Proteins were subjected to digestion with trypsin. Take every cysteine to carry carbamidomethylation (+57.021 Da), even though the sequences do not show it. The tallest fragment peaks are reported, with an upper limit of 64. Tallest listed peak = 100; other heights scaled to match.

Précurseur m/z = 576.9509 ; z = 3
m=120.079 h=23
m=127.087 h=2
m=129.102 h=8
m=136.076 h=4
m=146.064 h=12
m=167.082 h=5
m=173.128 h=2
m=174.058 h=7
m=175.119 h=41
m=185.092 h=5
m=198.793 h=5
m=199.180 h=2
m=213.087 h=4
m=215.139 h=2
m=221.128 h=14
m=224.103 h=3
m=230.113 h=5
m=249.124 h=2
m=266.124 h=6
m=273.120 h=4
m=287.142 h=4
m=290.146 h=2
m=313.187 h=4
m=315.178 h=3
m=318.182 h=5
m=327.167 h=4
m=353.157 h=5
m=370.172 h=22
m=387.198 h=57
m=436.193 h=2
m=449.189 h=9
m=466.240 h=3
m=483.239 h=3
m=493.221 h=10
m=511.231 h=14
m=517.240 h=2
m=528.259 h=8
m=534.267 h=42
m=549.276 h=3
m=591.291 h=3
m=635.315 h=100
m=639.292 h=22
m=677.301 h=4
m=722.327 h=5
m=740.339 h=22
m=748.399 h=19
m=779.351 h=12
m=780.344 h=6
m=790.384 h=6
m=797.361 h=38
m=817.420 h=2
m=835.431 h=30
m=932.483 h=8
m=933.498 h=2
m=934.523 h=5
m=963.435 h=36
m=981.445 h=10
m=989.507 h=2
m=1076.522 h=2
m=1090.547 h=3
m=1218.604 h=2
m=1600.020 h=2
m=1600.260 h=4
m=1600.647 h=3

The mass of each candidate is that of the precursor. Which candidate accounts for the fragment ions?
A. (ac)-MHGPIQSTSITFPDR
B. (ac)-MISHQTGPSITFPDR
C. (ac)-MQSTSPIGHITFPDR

B - (ac)-MISHQTGPSITFPDR.

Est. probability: 99%
Ions assigned: {"120.079": "imm(F)", "146.064": "a1", "167.082": "internal PS-H2O", "174.058": "b1", "175.119": "y1", "185.092": "internal PS", "213.087": "internal PD", "215.139": "internal IT", "221.128": "internal TF-CO", "230.113": "internal QT", "249.124": "internal TF", "266.124": "internal HQ", "273.120": "y2-NH3", "287.142": "b2", "290.146": "y2", "353.157": "internal SHQ", "370.172": "y3-NH3", "387.198": "y3", "466.240": "internal ISHQ", "483.239": "a4", "493.221": "b4-H2O", "511.231": "b4", "517.240": "y4-NH3", "534.267": "y4", "635.315": "y5", "639.292": "b5", "722.327": "b6-H2O", "740.339": "b6", "748.399": "y6", "779.351": "b7-H2O", "797.361": "b7", "817.420": "y7-H2O", "835.431": "y7", "932.483": "y8", "963.435": "b9-H2O", "981.445": "b9", "989.507": "y9", "1076.522": "b10-H2O", "1090.547": "y10", "1218.604": "y11"}